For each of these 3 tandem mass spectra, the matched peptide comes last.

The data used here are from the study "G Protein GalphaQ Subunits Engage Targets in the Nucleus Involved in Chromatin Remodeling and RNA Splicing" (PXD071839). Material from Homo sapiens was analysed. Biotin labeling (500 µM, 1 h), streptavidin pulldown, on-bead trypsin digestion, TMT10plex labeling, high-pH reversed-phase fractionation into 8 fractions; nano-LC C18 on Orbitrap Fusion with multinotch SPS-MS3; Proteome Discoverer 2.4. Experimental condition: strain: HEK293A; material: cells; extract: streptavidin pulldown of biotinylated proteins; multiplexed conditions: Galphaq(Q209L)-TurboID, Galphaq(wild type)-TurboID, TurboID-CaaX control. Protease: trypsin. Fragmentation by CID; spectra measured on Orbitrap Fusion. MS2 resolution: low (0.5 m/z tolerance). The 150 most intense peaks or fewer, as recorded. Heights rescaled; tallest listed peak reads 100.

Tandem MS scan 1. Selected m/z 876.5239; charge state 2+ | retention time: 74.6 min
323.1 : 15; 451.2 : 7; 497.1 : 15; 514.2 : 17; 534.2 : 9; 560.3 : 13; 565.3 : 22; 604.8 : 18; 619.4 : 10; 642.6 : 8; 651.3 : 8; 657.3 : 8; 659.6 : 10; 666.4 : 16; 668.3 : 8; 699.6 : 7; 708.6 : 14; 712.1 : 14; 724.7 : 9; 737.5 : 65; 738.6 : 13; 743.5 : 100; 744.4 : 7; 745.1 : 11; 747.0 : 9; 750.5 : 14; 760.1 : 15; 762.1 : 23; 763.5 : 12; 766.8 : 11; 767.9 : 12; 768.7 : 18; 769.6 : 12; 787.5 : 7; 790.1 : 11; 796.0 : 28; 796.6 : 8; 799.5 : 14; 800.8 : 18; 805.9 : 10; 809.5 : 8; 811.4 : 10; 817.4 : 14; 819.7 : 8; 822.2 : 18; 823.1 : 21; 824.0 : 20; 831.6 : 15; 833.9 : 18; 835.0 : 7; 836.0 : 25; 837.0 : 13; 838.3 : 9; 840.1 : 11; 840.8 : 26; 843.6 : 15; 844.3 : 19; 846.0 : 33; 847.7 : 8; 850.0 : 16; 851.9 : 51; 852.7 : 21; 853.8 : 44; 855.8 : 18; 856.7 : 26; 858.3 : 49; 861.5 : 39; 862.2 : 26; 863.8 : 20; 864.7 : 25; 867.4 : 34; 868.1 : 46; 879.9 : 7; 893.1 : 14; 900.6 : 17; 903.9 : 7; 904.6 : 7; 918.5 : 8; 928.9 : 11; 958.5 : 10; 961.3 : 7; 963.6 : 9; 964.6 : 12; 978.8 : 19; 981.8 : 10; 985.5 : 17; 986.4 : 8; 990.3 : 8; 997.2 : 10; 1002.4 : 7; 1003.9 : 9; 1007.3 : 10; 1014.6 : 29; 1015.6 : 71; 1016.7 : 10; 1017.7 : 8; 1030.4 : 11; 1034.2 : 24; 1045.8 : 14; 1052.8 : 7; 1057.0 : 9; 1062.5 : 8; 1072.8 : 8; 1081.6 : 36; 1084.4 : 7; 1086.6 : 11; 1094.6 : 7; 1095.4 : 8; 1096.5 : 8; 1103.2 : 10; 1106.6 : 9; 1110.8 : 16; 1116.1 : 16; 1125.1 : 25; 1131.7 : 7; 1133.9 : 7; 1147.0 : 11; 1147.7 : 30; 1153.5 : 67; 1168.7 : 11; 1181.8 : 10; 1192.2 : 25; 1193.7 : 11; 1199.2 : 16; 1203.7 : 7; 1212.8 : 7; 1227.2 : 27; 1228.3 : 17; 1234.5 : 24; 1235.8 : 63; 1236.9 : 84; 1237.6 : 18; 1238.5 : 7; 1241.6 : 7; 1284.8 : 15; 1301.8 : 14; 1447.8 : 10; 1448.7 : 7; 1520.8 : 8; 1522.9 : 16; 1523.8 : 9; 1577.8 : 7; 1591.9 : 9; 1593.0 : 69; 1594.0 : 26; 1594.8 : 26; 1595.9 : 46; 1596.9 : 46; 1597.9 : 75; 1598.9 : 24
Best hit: [+304.2071]-YK[+304.2071]DATNK[+304.2071] (confidence 90%)
Modifications: a TMTpro tag on the N-terminus, a TMTpro tag on K2 and a TMTpro tag on K7; Cleavages seen: 6 of 6; Source protein: Stromal interaction molecule 2 (STIM2, Q9P246); Residues: 102-108; Organism: Homo sapiens; Residues whose order the peaks leave open: none
Peaks accounted for: 451.2 y1; 565.3 y2; 666.4 y3; 737.5 y4; 1284.8 y6; 900.6 b2; 1015.6 b3; 1086.6 b4; 1301.8 b6; 867.4 precursor-18^2; 738.6 y4+i; 1016.7 b3+i

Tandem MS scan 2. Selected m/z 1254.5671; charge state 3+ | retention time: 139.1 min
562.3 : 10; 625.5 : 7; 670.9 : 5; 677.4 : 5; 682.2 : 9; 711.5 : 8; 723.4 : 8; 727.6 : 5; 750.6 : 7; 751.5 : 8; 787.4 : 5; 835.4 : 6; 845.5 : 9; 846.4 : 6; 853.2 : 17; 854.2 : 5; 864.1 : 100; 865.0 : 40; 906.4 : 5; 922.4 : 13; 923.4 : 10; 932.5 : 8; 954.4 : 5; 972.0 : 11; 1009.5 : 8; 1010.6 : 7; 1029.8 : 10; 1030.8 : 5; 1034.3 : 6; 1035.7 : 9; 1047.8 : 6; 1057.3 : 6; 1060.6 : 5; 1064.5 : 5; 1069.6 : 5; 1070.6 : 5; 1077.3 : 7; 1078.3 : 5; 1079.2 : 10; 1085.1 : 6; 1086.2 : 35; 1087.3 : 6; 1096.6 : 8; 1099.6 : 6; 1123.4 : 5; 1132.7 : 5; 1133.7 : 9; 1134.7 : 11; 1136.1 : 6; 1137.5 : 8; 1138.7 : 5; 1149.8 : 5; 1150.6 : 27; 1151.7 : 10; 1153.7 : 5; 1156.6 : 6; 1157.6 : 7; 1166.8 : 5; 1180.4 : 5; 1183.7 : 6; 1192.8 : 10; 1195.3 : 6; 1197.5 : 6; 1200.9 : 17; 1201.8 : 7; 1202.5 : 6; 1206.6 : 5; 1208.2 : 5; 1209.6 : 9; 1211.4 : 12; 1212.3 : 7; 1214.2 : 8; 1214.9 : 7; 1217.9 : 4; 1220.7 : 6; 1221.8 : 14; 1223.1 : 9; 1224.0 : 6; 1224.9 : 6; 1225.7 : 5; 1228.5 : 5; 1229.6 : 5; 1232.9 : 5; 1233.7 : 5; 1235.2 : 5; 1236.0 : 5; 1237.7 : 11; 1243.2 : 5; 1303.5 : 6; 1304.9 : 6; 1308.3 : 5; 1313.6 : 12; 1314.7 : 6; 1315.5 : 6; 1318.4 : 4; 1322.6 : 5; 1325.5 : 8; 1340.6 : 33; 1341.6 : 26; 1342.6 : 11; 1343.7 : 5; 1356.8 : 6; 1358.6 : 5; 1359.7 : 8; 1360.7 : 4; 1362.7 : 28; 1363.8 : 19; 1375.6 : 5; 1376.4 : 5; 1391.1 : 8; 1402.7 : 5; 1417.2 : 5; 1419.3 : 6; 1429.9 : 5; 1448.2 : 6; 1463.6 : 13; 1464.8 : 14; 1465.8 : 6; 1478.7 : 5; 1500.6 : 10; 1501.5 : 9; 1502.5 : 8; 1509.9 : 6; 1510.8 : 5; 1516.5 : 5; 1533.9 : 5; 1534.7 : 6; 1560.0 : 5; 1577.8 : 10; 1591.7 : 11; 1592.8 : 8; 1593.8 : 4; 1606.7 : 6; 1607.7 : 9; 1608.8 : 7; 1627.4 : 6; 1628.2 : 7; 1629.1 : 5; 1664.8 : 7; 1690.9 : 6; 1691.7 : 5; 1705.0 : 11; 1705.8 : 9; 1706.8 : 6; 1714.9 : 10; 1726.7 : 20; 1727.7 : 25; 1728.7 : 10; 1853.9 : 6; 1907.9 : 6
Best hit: [+304.2071]-NDGDSIEDVLTQIDSEPEC[+57.0215]PSSFSSADNLC[+57.0215]R (confidence 90%)
Modifications: a TMTpro tag on the N-terminus, carbamidomethylation on C19 and carbamidomethylation on C30; Cleavages seen: 16 of 30; Source protein: YEATS domain-containing protein 2 (YEATS2, Q9ULM3); Residues: 1245-1275; Organism: Homo sapiens; Residues whose order the peaks leave open: N1-I6, D8-L10, S15-E16, P17-E18, P20-S21, S25-A26, N28-R31
Peaks accounted for: 562.3 y4; 677.4 y5; 835.4 y7; 922.4 y8; 1069.6 y9; 1156.6 y10; 1340.6 y12; 1500.6 y13; 1726.7 y15; 864.1 y15^2; 972.0 y17^2; 1029.8 y18^2; 1086.2 y19^2; 1200.9 y21^2; 906.4 b6; 1035.7 b7; 1362.7 b10; 1463.6 b11; 1591.7 b12; 1705.0 b13; 853.2 b13^2; 923.4 y8+i; 1341.6 y12+i; 1363.8 b10+i; 1501.5 y13+i; 1592.8 b12+i; 1705.8 b13+i; 1727.7 y15+i

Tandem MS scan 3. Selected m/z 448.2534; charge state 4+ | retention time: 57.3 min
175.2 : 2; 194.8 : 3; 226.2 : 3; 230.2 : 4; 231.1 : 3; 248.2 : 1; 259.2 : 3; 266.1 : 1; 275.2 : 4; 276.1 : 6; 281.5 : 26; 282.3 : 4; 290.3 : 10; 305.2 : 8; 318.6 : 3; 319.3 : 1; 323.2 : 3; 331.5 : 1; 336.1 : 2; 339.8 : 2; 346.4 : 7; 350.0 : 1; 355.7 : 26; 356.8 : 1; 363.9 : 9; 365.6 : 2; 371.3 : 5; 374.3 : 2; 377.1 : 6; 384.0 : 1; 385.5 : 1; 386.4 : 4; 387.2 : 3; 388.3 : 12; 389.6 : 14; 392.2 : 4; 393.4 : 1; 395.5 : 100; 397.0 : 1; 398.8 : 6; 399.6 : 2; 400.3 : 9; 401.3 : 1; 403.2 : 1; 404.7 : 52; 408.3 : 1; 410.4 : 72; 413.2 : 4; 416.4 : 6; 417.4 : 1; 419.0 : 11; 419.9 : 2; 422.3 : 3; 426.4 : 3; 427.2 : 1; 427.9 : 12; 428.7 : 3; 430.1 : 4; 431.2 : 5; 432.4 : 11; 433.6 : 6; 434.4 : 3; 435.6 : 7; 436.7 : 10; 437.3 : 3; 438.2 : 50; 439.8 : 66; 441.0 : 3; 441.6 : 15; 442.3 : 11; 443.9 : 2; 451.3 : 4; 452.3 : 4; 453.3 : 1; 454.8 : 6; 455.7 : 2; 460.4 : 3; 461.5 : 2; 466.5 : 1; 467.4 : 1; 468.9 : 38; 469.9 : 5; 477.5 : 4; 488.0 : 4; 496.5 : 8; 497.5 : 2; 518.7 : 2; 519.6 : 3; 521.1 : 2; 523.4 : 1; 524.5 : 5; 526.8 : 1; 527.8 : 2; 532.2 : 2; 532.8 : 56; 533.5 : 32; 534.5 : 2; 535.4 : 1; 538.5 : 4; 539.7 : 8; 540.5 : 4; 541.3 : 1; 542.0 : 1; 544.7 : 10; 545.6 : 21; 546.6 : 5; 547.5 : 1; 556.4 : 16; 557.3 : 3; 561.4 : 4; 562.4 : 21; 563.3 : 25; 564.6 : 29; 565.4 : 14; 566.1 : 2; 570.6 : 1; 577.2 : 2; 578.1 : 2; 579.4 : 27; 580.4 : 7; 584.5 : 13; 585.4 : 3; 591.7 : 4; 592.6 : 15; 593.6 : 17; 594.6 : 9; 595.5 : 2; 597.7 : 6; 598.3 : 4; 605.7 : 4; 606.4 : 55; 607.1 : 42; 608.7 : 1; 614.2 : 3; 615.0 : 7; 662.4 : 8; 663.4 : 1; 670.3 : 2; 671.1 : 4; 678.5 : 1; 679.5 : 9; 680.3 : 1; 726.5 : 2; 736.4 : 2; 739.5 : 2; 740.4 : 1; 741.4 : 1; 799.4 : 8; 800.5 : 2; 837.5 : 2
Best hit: [+304.2071]-SGNVHHQFQK[+304.2071] (confidence 99%)
Modifications: a TMTpro tag on the N-terminus and a TMTpro tag on K10; Cleavages seen: 8 of 9; Residues whose order the peaks leave open: G2-N3
Peaks accounted for: 451.3 y1; 579.4 y2; 290.3 y2^2; 363.9 y3^2; 427.9 y4^2; 496.5 y5^2; 392.2 b1; 563.3 b3; 662.4 b4; 799.4 b5; 400.3 b5^2; 468.9 b6^2; 532.8 b7^2; 355.7 b7^3; 606.4 b8^2; 404.7 b8^3; 562.4 y2-17; 393.4 b1+i; 580.4 y2+i; 663.4 b4+i; 800.5 b5+i